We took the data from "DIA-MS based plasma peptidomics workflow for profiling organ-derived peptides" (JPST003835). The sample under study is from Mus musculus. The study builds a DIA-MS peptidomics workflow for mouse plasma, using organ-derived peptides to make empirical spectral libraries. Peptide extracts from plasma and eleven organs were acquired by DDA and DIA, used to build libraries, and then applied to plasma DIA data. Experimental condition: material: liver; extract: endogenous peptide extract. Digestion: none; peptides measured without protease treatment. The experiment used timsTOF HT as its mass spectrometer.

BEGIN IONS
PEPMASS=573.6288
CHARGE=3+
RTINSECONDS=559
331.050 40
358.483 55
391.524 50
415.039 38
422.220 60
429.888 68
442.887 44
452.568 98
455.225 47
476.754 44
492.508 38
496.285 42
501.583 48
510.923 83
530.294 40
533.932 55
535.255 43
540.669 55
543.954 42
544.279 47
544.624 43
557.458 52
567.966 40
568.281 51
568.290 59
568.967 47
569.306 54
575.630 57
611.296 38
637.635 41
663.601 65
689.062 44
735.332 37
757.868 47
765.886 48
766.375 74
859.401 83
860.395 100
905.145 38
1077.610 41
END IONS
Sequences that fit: {"KSRHEEHERPPFVA": "low"}
Observed mass: 1717.865 Da
Annotation:
476.75,y8++
530.29,y5+
765.89,b12++